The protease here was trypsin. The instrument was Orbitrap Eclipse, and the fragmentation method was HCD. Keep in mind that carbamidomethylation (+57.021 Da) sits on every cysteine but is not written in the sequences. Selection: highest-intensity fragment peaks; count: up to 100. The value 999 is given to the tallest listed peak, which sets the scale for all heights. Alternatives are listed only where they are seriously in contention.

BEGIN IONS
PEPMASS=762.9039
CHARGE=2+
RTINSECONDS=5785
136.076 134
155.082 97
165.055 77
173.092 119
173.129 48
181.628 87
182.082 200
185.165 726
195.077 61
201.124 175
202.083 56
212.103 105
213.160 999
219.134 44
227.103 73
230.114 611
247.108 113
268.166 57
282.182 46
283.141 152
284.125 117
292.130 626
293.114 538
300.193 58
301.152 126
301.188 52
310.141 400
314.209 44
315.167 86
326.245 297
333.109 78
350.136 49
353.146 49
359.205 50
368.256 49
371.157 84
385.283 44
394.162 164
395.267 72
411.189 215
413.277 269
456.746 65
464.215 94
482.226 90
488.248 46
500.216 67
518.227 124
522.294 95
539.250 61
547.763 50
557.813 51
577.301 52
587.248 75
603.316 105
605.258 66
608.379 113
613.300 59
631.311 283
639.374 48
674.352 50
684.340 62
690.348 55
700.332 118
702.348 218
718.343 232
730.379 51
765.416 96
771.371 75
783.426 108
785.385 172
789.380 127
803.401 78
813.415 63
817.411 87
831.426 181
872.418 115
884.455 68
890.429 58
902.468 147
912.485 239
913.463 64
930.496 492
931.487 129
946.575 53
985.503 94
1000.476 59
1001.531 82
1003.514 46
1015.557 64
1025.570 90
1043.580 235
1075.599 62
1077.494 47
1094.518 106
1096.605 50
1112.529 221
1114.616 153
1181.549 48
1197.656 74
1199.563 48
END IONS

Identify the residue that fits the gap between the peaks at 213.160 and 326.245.
A gap of 113.085 fits leucine or isoleucine (L/I), residue mass 113.084.

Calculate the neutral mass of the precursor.
It comes to 1523.793 Da, via (m/z − 1.00728) × 2.

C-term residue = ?
Y (tyrosine).

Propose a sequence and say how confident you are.
VILSPEGSFIATQY (secure, 99%)

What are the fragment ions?
213.160: b2, 185.165: a2, 292.130: y2-18, 230.114: internal-TQ, 293.114: y2-17, 930.496: b9, 310.141: y2, 326.245: b3, 631.311: internal-PEGSFI, 413.277: b4, 912.485: b9-18, 1043.580: b10, 1112.529: y10, 411.189: y3, 182.082: y1, 201.124: internal-LS, 394.162: y3-17, 1114.616: b11, 283.141: internal-ATQ-18, 136.076: Y immonium, 301.152: internal-ATQ, 518.227: internal-PEGSF, 173.092: internal-AT, 284.125: internal-PEG, 783.426: b8, 1094.518: y10-18, 212.103: internal-TQ-18, 155.082: internal-AT-18, 765.416: b8-18, 464.215: y4-18, 482.226: y4, 1025.570: b10-18, 371.157: internal-SPEG, 1197.656: b12-18, 227.103: internal-PE, 395.267: b4-18, 577.301: y5-18, 1096.605: b11-18, 173.129: internal-LS-28, 639.374: b6, 1181.549: y11-18, 1199.563: y11, 385.283: a4, 314.209: internal-ILS

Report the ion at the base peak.
m/z 213.160 = b2; the first 2 residues (VI), charge 1+.